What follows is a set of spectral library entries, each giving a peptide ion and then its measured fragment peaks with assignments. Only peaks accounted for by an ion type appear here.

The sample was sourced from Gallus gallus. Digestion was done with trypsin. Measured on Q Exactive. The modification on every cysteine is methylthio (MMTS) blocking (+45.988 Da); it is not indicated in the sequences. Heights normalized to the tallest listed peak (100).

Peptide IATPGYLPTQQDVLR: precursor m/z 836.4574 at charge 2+
127.087 2% (int. PG-CO)
136.076 14% (Y immonium)
155.082 12% (int. PG)
157.133 5% (a2)
175.119 11% (y1)
181.097 2% (int. TP-H2O)
185.128 19% (b2)
199.107 2% (int. TP)
230.113 2% (int. TQ)
286.177 4% (b3)
318.146 33% (int. PGY)
387.271 6% (y3)
431.229 13% (int. PGYL)
478.762 8% (y8++)
535.305 3% (y9++)
570.251 2% (int. PTQQD)
585.303 4% (b6-H2O)
630.354 2% (y5)
693.873 14% (y12++)
698.385 2% (b7-H2O)
735.391 4% (y13-H2O++)
859.464 4% (y7)
939.491 3% (y8-NH3)
956.516 100% (y8)
1069.601 20% (y9)
1232.664 7% (y10)
1289.686 11% (y11)
1386.737 24% (y12)
Conf.: secure, 99%

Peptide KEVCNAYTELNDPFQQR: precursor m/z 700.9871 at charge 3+
102.055 14% (E immonium)
120.081 5% (F immonium)
136.076 35% (Y immonium)
175.119 13% (y1)
338.182 15% (y5++)
414.212 4% (y3-NH3)
431.236 10% (y3)
478.204 4% (b8++)
578.305 12% (y4)
603.229 3% (b5-NH3)
620.249 4% (b5)
658.332 7% (y5-NH3)
675.358 100% (y5)
691.293 18% (b6)
790.385 12% (y6)
854.352 9% (b7)
887.400 5% (y7-NH3)
904.426 27% (y7)
955.403 6% (b8)
1017.509 8% (y8)
1066.434 4% (b9-H2O)
1084.453 18% (b9)
1146.543 4% (y9)
1247.593 4% (y10)
Conf.: secure, 99%

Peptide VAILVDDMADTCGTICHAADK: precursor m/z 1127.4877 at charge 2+
110.072 16% (H immonium)
143.118 13% (a2)
147.113 12% (y1)
171.113 50% (b2)
199.180 8% (int. IL-CO)
213.160 9% (int. LV)
227.175 14% (int. IL)
262.139 6% (y2)
284.197 100% (b3)
318.111 5% (int. DMA)
326.243 4% (int. ILV)
333.177 10% (y3)
362.101 4% (int. DDM)
369.286 18% (a4)
397.281 48% (b4)
404.215 12% (y4)
433.139 4% (int. DDMA)
443.213 9% (int. LVDD)
496.352 5% (b5)
541.272 19% (y5)
690.271 36% (y6)
961.421 16% (y9)
1110.417 16% (y10)
1211.466 29% (y11)
1326.483 30% (y12)
1397.531 35% (y13)
1758.619 54% (y16)
1857.695 38% (y17)
1970.754 8% (y18)
Conf.: secure, 99%

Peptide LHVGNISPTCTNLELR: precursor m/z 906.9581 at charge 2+
102.054 2% (E immonium)
110.072 26% (H immonium)
172.072 2% (int. GN)
175.119 21% (y1)
199.107 2% (int. PT)
223.156 21% (a2)
251.151 100% (b2)
288.203 17% (y2)
332.206 3% (b3-H2O)
350.219 42% (b3)
417.248 4% (y3)
504.256 6% (b5-NH3)
521.284 16% (b5)
634.367 13% (b6)
850.411 17% (y15++)
894.412 6% (y7)
898.435 9% (p-NH3++)
1092.515 47% (y9)
1179.550 62% (y10)
1292.624 15% (y11)
1406.664 10% (y12)
1463.694 64% (y13)
1545.718 6% (y14-NH3)
1562.766 58% (y14)
Conf.: secure, 99%

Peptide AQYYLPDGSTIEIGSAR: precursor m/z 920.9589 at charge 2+
101.071 3% (Q immonium)
136.075 12% (Y immonium)
175.119 6% (y1)
200.103 34% (b2)
213.087 2% (int. PD)
277.153 2% (int. YL)
292.130 3% (int. QY)
299.141 10% (int. YY-CO)
327.136 12% (int. YY)
363.166 28% (b3)
390.210 4% (y4)
440.220 4% (int. YYL)
455.191 2% (int. QYY)
498.235 6% (a4)
526.229 6% (b4)
601.805 7% (y12++)
611.319 3% (a5)
632.338 3% (y6)
639.311 2% (b5)
658.345 3% (y13++)
846.461 2% (y8)
933.494 2% (y9)
990.522 18% (y10)
1105.541 4% (y11)
1184.585 4% (y12-H2O)
1202.602 100% (y12)
1315.685 14% (y13)
1478.744 8% (y14)
Conf.: secure, 99%